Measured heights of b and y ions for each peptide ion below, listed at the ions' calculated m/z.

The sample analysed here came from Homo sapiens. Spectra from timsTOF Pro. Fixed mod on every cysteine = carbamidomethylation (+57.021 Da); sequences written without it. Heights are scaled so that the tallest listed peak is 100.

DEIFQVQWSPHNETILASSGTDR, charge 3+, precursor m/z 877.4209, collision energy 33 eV
1) 245.077:71 (b2)
2) 358.161:90 (b3)
3) 448.215:48 (y4)
4) 505.229:100 (b4)
5) 535.247:44 (y5)
6) 622.279:55 (y6)
7) 633.288:52 (b5)
8) 684.323:44 (b11^2)
9) 693.316:75 (y7)
10) 700.842:36 (y13^2)
11) 732.356:51 (b6)
12) 749.368:26 (y14^2)
13) 792.884:86 (y15^2)
14) 805.865:22 (b13^2)
15) 806.400:38 (y8)
16) 860.415:37 (b7)
17) 885.924:80 (y16^2)
18) 912.931:28 (b15^2)
19) 919.484:34 (y9)
20) 949.953:61 (y17^2)
21) 969.473:32 (b16^2)
22) 999.487:42 (y18^2)
23) 1004.992:44 (b17^2)
24) 1046.494:38 (b8)
25) 1048.508:19 (b18^2)
26) 1063.517:36 (y19^2)
27) 1133.526:19 (b9)
28) 1137.051:33 (y20^2)
29) 1193.593:30 (y21^2)
30) 1263.618:25 (y12)
31) 1497.729:39 (y14)

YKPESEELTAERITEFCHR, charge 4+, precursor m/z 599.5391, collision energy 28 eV
1) 292.166:37 (b2)
2) 310.142:34 (y4^2)
3) 312.178:22 (y2)
4) 432.193:34 (b7^2)
5) 539.259:46 (b9^2)
6) 559.780:48 (y8^2)
7) 605.293:23 (b5)
8) 619.277:32 (y4)
9) 624.301:37 (y9^2)
10) 659.820:46 (y10^2)
11) 710.344:49 (y11^2)
12) 717.349:56 (b12^2)
13) 734.336:37 (b6)
14) 748.320:31 (y5)
15) 766.886:100 (y12^2)
16) 831.407:40 (y13^2)
17) 863.378:19 (b7)
18) 939.444:36 (y15^2)
19) 962.451:4 (y7)
20) 976.462:27 (b8)
21) 1003.965:27 (y16^2)
22) 1042.486:25 (b17^2)
23) 1052.492:48 (y17^2)

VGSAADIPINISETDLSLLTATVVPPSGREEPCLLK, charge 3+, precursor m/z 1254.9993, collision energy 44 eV
1) 315.166:35 (b4)
2) 386.203:29 (b5)
3) 501.230:70 (b6)
4) 614.314:100 (b7)
5) 630.364:30 (y5)
6) 691.858:10 (y12^2)
7) 711.367:32 (b8)
8) 741.393:52 (y13^2)
9) 824.451:32 (b9)
10) 841.451:35 (y15^2)
11) 938.494:19 (b10)
12) 1040.577:43 (y19^2)
13) 1051.578:60 (b11)
14) 1356.710:45 (y25^2)
15) 1382.710:33 (y12)
16) 1575.342:17 (y29^2)